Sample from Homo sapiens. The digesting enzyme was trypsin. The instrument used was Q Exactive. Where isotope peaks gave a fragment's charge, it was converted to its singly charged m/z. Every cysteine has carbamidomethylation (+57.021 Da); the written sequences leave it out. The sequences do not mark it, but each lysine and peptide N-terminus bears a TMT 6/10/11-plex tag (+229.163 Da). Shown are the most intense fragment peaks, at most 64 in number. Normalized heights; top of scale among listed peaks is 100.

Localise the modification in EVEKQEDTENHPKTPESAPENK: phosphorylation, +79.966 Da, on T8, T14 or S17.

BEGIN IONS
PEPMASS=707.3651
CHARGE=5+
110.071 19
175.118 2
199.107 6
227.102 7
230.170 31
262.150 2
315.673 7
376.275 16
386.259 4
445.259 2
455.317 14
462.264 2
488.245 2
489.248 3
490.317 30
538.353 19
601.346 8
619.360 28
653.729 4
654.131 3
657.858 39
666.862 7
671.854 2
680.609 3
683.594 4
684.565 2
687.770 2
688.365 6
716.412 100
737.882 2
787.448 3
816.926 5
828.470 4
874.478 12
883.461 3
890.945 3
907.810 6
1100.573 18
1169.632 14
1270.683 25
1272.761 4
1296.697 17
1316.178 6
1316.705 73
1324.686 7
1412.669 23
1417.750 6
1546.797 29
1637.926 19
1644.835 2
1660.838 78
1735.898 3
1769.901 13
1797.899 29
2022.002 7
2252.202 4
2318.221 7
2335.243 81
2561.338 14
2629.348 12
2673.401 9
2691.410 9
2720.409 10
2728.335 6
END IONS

The evidence from y6 at 874.478 and y8 at 1100.573 fits T14 and not S17. T14 accounts for b9 at 1546.797, b10 at 1660.838 and b11 at 1797.899, which T8 cannot do. The position is T14, as in EVEKQEDTENHPKT[Phospho]PESAPENK.

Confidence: 0.99
Annotation:
ion	m/z
y1	376.275
y2	490.317
y3	619.360
y4	716.412
y5	787.448
y6	874.478
y8	1100.573
y11	1735.898
b6²⁺	601.346
b7	1316.705
b8	1417.750
b9	1546.797
b10	1660.838
b11	1797.899
b13	2252.202
y11-H3PO4	1637.926
b11-NH3²⁺	890.945
b14-H3PO4	2335.243
b16-H3PO4	2561.338
b17-H2O	2728.335
b17-H3PO4²⁺	1324.686
a11	1769.901
precursor-H3PO4⁵⁺	687.770
int(PE-CO)	199.107
int(PE)	227.102
int(PK)	455.317
H immonium	110.071
whole tag	230.170